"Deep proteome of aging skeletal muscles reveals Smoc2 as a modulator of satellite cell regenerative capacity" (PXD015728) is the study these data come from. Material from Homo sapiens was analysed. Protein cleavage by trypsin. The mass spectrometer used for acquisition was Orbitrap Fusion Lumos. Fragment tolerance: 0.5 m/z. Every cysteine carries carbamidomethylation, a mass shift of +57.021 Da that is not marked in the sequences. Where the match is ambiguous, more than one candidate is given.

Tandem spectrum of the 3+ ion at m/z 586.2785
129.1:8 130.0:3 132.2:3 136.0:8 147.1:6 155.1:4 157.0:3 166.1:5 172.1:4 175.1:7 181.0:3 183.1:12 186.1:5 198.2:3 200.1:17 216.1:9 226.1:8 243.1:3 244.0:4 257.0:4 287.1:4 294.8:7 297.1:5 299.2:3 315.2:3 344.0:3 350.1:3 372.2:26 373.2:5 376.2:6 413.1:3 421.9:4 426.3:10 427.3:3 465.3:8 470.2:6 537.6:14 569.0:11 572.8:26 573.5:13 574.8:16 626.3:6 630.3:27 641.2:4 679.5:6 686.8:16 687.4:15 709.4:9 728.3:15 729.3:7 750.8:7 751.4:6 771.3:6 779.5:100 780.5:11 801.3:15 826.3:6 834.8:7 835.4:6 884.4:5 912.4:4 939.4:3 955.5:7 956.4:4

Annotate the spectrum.
y1	175.1
y7^2+	465.3
y9^2+	572.8
y10^2+	630.3
y11^2+	686.8
y13^2+	779.5
b2	200.1
b3	257.0
y2-17	287.1
b2-17	183.1
a2	172.1

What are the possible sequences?
- AQGQLDSQPEDQRER (confidence 0.99)